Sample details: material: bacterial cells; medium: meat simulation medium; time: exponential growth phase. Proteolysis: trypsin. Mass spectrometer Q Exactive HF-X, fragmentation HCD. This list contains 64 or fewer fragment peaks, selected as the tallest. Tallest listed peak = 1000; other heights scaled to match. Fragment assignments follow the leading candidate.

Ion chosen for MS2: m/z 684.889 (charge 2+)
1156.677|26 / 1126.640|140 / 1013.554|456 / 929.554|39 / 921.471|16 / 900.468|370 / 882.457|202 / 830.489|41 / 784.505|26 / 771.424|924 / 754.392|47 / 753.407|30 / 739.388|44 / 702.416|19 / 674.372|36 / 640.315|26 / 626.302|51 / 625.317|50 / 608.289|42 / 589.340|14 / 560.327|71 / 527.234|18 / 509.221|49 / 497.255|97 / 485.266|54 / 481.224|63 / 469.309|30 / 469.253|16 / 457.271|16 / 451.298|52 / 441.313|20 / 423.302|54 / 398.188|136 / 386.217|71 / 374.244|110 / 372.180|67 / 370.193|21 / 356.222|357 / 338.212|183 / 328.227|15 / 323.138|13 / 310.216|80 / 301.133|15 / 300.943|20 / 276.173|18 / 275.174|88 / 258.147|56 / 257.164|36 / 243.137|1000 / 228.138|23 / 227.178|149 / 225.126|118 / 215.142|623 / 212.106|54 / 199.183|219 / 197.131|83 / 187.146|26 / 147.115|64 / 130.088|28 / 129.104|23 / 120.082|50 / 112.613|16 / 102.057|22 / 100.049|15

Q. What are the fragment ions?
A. [(147.115, "y1 +K"), (275.174, "y2 +Q"), (374.244, "y3 +V"), (560.327, "y4 +W"), (674.372, "y5 +N"), (771.424, "y6 +P"), (386.217, "y6++"), (900.468, "y7 +E"), (1013.554, "y8 +I"), (1126.640, "y9 +I"), (243.137, "b2 +EL"), (356.222, "b3 +I"), (469.309, "b4 +I"), (129.104, "y1-H2O"), (130.088, "y1-NH3"), (257.164, "y2-H2O"), (258.147, "y2-NH3"), (754.392, "y6-NH3"), (882.457, "y7-H2O"), (225.126, "b2-H2O"), (338.212, "b3-H2O"), (451.298, "b4-H2O"), (102.057, "a1"), (215.142, "a2"), (328.227, "a3"), (441.313, "a4"), (199.183, "internal LI-CO"), (212.106, "internal PN"), (227.178, "internal LI"), (228.138, "internal VQ"), (301.133, "internal NW"), (398.188, "internal PNW"), (497.255, "internal PNWV"), (527.234, "internal EPNW"), (625.317, "internal PNWVQ")]

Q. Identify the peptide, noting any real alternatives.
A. ELIIEPNWVQK
Estimated confidence: 99%

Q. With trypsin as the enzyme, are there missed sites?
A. There are none.

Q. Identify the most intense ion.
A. The peak at m/z 243.137 is assigned to b2, which represents the first 2 residues (EL), charge 1+.